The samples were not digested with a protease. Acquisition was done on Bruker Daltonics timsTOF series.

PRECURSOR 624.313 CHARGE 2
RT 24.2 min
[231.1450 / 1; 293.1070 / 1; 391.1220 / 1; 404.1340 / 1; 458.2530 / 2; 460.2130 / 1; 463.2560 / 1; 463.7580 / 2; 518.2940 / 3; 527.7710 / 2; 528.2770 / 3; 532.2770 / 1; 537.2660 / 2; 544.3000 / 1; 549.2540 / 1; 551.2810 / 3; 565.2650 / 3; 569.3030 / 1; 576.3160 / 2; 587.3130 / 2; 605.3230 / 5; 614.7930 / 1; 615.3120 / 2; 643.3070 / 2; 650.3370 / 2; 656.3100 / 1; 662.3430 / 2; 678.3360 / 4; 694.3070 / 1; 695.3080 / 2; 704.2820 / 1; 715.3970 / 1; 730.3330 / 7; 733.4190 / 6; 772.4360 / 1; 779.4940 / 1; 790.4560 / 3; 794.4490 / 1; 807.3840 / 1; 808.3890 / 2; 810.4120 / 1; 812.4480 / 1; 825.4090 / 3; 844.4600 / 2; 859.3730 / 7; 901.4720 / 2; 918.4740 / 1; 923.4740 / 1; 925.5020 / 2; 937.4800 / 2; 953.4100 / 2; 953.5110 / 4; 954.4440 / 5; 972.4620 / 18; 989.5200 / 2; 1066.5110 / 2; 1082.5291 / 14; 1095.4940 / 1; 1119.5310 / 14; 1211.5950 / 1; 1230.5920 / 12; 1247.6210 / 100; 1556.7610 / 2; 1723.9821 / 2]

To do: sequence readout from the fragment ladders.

Precursor record: m/z 624.313 | charge 2+ | neutral mass 1246.611 Da.

From the C-terminus, the y series, with water plus one proton (19.018) as its origin:
y 643.3070: +624.2892 = an open gap
y 730.3330: +87.0260 = S
y 859.3730: +129.0400 = E
y 972.4620: +113.0890 = L/I
y 1119.5310: +147.0690 = F
MH+ exceeds the last y ion by 128.09, corresponding to K

The b series goes from the N-terminus, and its starting value is a proton (1.007):
b 518.2940: +517.2867 = an open gap
b 605.3230: +87.0290 = S
b 733.4190: +128.0960 = K
b 790.4560: +57.0370 = G
b 953.5110: +163.0550 = Y
MH+ - H2O - last b ion: 276.10 = a mass that would fit E + F, or E + M(+15.99)

That gives KFLESKGY{276.10}; these steps do not settle the rest. I and L are not distinguished.

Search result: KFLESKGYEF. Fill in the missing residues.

276.10: EF, 276.111 by calculation
Peptide mass: 1246.623 Da (calculated).

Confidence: 0.99
Interpreted peaks: internal LESK 458.2530, b4 518.2940, b5-H2O 587.3130, b5 605.3230, precursor-H2O²⁺ 615.3120, y5 643.3070, b6-H2O 715.3970, y6 730.3330, b6 733.4190, b7-H2O 772.4360, b7 790.4560, y7 859.3730, a8 925.5020, b8 953.5110, y8-H2O 954.4440, y8 972.4620, b9 1082.5291, y9 1119.5310, precursor 1247.6210